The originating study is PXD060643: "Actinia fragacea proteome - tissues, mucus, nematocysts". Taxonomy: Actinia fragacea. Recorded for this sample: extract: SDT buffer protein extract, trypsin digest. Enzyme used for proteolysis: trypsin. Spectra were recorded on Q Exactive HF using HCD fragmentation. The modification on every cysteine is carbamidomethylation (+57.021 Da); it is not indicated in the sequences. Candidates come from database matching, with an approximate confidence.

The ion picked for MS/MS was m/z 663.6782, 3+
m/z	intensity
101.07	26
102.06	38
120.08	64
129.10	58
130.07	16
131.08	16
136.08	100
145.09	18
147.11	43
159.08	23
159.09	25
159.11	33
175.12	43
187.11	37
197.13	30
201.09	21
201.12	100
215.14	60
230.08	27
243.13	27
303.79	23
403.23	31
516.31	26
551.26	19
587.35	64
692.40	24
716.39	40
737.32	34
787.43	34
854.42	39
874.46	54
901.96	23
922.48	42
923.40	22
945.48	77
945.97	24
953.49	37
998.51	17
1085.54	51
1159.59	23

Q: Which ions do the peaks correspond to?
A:
ion	m/z
y(1)	175.12
y(3)	403.23
y(4)	516.31
y(5)	587.35
y(6)	716.39
y(7)	787.43
y(8)	874.46
y(9)	945.48
y(11)	1159.59
y(17)++	901.96
b(2)	187.11
a(2)	159.11
imm E	102.06

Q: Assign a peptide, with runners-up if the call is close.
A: VSSDELAKDVASAEALIDR [99%]

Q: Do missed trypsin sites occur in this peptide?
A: Number missed: 1, directly after K8.